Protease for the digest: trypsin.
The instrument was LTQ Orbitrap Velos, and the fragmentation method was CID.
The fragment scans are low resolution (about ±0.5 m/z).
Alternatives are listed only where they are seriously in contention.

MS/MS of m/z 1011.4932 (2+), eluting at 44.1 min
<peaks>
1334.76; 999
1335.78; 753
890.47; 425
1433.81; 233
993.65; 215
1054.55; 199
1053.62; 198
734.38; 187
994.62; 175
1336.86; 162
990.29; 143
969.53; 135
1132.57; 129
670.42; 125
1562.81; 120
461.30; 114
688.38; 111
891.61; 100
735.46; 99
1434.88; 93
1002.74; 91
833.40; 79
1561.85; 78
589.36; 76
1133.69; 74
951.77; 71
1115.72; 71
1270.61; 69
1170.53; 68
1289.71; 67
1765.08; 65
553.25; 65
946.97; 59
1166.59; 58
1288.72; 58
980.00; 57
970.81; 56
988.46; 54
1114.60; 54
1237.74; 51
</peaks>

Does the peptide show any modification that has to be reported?
No, none to report.

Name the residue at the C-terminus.
Arginine, R.

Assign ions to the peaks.
mz,ion
461.30,y(5)
734.38,y(8) +GTD
833.40,y(9) +V
890.47,y(10) +G
1053.62,y(11) +Y
1166.59,y(12) +L
1237.74,y(13) +A
1334.76,y(14) +P
1433.81,y(15) +V
1765.08,y(18) +SED
946.97,y(19)²⁺ +K
589.36,b(5)
688.38,b(6) +V
969.53,b(9) +PAL
1132.57,b(10) +Y
1288.72,b(12) +GV
1561.85,b(15) +GTD
670.42,b(6)-H2O
1114.60,b(10)-H2O
1115.72,b(10)-NH3
1270.61,b(12)-H2O
1002.74,prec-H2O²⁺
735.46,y(8)+i
891.61,y(10)+i
1133.69,b(10)+i
1335.78,y(14)+i
1434.88,y(15)+i

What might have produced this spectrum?
1. EKSEDVPALYGVGTDGAASR	99%